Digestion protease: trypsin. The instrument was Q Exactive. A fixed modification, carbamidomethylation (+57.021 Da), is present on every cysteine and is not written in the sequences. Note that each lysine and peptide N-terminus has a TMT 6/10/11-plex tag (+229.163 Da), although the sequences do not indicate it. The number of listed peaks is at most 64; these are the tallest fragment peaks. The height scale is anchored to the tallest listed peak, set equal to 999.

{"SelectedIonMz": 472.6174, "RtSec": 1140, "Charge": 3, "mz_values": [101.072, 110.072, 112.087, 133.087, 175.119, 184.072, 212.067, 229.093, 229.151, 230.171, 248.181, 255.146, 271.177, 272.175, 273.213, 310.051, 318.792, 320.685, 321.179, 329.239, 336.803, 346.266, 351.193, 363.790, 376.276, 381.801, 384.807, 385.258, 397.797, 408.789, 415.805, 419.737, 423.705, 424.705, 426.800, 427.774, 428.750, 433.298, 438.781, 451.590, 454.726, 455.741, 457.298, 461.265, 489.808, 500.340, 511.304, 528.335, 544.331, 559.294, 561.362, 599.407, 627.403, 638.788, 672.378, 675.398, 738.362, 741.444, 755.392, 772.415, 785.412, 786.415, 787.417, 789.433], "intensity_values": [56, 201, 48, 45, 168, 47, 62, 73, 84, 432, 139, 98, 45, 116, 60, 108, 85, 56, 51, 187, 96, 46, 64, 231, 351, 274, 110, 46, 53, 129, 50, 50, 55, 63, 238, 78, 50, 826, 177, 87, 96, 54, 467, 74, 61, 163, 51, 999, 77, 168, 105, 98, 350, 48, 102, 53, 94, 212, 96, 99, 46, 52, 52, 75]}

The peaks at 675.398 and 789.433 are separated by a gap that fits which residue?
The match is asparagine (N): gap 114.035, residue mass 114.043.

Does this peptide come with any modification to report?
None to report.

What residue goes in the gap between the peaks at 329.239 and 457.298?
Peak-to-peak difference 128.059; matches glutamine (Q), residue mass 128.059.

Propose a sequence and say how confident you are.
VQAVNNQGK (99%)

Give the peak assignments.
imm(Q)	101.07
int NN	229.09
whole tag	230.17
b1	329.24
y1	376.28
y2	433.30
b2	457.30
a3	500.34
b3-NH3	511.30
b3	528.34
y3-NH3	544.33
y3	561.36
a4	599.41
b4	627.40
y4	675.40
b5	741.44
y5-NH3	772.42
y5	789.43

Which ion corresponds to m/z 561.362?
At m/z 561.362: y3, corresponding to the last 3 residues (QGK), charge 1+.

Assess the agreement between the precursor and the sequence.
We calculate m/z 472.6172, so the error is +0.4 ppm.